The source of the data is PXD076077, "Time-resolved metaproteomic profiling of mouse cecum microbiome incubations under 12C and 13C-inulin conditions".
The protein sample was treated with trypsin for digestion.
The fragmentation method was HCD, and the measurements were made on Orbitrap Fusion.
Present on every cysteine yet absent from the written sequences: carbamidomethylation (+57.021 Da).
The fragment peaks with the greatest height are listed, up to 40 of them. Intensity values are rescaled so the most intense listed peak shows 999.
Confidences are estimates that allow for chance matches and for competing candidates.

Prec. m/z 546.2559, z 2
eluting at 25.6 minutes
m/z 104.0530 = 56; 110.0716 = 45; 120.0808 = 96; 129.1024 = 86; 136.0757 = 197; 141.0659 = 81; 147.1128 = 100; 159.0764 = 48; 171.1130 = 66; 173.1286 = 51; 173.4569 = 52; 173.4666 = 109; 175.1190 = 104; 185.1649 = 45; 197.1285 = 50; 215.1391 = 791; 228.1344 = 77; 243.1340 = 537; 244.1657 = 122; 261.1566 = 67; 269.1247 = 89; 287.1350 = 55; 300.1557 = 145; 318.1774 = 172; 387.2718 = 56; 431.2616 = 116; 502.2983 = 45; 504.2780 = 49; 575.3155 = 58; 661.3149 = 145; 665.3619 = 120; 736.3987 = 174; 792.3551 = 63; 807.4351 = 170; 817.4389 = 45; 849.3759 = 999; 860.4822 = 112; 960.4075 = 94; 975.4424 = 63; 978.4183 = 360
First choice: IEGMDDIGGGK
ID confidence: tentative, 50%
Not ruled out: IEGMDDLGGGK (tentative, 50%)
Mass alone cannot separate the I and L versions.
Precursor neutral mass: 1090.497 Da
Peak assignments (first sequence): 147.1128 [y1]; 261.1566 [y3]; 318.1774 [y4]; 431.2616 [y5]; 661.3149 [y7]; 792.3551 [y8]; 849.3759 [y9]; 978.4183 [y10]; 243.1340 [b2]; 300.1557 [b3]; 129.1024 [y1-H2O]; 960.4075 [y10-H2O]; 215.1391 [a2]; 171.1130 [int(IG)]; 228.1344 [int(IGG)]; 104.0530 [M immonium]